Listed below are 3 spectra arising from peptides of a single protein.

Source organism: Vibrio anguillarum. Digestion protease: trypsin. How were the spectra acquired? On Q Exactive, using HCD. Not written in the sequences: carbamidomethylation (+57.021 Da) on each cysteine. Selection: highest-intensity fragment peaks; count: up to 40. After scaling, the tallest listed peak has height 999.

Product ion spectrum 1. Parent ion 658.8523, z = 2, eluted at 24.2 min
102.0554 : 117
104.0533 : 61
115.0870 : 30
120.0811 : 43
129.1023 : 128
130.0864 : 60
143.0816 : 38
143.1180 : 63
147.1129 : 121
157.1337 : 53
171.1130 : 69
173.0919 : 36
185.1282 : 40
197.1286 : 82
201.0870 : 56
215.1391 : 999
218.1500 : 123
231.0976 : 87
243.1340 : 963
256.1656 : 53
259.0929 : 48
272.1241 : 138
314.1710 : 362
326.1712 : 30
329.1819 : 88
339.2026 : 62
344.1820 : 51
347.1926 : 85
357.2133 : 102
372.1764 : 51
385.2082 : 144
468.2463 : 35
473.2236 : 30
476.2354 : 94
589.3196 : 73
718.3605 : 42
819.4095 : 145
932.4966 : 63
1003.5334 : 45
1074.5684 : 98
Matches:
- IEAAITELEEAK (prob. 99%)
Fragment annotation: {"102.06": "Imm-E", "115.09": "AA-CO internal", "129.10": "y1-H2O", "130.09": "y1-NH3", "143.08": "AA internal", "147.11": "y1", "157.13": "AI-CO internal", "173.09": "EA-CO internal", "185.13": "AI internal", "201.09": "EA internal", "215.14": "a2", "218.15": "y2", "231.10": "TE internal", "243.13": "b2", "256.17": "AAI internal", "259.09": "EE internal", "272.12": "EAA internal", "314.17": "b3", "326.17": "ITE-H2O internal", "329.18": "y3-H2O", "344.18": "ITE internal", "347.19": "y3", "357.21": "a4", "372.18": "ELE internal", "385.21": "b4", "473.22": "TELE internal", "476.24": "y4", "589.32": "y5", "718.36": "y6", "819.41": "y7", "932.50": "y8", "1003.53": "y9", "1074.57": "y10"}

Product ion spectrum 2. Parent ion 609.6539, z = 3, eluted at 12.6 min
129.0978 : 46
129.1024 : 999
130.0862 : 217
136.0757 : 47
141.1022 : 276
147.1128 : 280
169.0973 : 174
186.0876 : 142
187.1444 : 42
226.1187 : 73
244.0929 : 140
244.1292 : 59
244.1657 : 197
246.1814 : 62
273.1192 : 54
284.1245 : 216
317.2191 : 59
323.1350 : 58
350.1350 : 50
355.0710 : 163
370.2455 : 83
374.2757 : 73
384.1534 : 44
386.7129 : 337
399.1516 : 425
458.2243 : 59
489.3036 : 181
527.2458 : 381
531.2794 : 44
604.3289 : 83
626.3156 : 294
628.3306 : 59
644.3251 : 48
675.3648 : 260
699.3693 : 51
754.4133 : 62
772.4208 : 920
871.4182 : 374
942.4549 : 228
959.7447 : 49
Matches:
- KQIEEAGDALPADDKVK (prob. 99%)
Fragment annotation: {"129.10": "y1-H2O", "130.09": "y1-NH3", "141.10": "PA-CO internal", "147.11": "y1", "169.10": "PA internal", "244.09": "AGD internal", "244.13": "DK internal", "246.18": "y2", "284.12": "PAD internal", "370.25": "b3", "374.28": "y3", "386.71": "y7^2", "399.15": "PADD internal", "458.22": "DDKV internal", "489.30": "y4", "527.25": "PADDK internal", "604.33": "y5", "626.32": "PADDKV internal", "628.33": "b5", "675.36": "y6", "699.37": "b6", "754.41": "y7-H2O", "772.42": "y7", "871.42": "b8", "942.45": "b9"}

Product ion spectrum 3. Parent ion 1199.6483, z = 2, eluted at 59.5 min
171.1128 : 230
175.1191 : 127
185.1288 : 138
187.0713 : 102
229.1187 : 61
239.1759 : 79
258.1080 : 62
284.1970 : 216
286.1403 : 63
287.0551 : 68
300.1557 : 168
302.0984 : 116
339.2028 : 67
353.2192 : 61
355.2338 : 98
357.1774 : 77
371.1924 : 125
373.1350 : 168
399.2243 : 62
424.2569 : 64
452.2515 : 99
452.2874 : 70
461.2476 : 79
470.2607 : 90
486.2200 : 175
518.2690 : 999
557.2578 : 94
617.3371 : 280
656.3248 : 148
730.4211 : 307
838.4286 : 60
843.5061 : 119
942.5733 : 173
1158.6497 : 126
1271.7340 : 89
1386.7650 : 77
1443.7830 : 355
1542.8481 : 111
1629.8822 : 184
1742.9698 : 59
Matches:
- VALADADLSVGDITDVILVGGQTR (prob. 99%)
Fragment annotation: {"171.11": "b2", "175.12": "y1", "185.13": "AL internal", "187.07": "AD internal", "229.12": "DL internal", "258.11": "ADA internal", "284.20": "b3", "286.14": "GDI internal", "300.16": "LAD internal", "302.10": "DAD internal", "355.23": "b4", "371.19": "ALAD internal", "373.14": "ADAD internal", "452.25": "b5-H2O", "461.25": "y4", "470.26": "b5", "518.27": "y5", "617.34": "y6", "656.32": "b7", "730.42": "y7", "838.43": "b9-H2O", "843.51": "y8", "942.57": "y9", "1158.65": "y11", "1271.73": "y12", "1386.77": "y13", "1443.78": "y14", "1542.85": "y15", "1629.88": "y16", "1742.97": "y17"}

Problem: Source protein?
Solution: Chaperone protein DnaK (dnaK, A0AAW4BBY5).

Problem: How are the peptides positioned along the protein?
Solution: VALADADLSVGDITDVILVGGQTR (321-344), KQIEEAGDALPADDKVK (547-563), IEAAITELEEAK (564-575).

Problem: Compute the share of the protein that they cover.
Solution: Coverage 8% (53/635 residues).